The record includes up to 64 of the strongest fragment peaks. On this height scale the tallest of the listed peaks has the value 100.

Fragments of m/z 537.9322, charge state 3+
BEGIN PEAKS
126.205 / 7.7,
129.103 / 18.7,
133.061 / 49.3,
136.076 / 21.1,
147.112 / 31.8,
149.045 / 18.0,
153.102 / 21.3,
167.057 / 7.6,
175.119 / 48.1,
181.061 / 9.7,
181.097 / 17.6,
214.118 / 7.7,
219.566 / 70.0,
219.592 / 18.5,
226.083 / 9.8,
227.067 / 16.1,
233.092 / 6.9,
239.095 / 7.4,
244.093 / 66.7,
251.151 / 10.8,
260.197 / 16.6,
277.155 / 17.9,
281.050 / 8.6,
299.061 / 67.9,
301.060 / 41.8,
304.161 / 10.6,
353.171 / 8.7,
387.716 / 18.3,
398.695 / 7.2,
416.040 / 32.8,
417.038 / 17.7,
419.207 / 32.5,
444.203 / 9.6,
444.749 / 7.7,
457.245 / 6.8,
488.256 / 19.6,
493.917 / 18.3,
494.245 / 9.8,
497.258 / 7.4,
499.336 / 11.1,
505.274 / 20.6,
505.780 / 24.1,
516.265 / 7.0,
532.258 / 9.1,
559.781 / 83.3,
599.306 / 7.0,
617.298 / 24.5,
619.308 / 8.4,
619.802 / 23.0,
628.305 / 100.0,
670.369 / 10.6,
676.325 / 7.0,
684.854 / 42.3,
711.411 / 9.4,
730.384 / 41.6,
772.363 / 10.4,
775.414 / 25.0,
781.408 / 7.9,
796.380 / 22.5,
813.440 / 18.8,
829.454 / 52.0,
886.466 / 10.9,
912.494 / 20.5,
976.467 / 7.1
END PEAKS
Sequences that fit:
  DQIHSQEINESRR (0.99)
Elemental formula: C64H106N24O25
Calculated monoisotopic mass: 1610.7761 Da
Mass error: -0.8 ppm
Bonds covered: 6 of 12
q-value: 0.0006
Neutral mass: 1610.775 Da
Ion assignments: 628.305 [y(10)^2], 559.781 [y(9)^2], 244.093 [b(2)], 175.119 [y(1)], 684.854 [y(11)^2], 419.207 [y(10)^3], 619.802 [y(10)-NH3^2], 387.716 [y(6)^2], 227.067 [b(2)-NH3], 226.083 [b(2)-H2O], 532.258 [p-NH3^3], 619.308 [y(10)-H2O^2], 516.265 [y(8)^2]

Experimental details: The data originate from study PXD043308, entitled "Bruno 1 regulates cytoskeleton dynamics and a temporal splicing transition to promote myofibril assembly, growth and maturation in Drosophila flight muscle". Sample source (organism): Drosophila melanogaster. The peptides result from digestion with trypsin. Peptides were fragmented with HCD and the spectra were recorded on Q Exactive HF.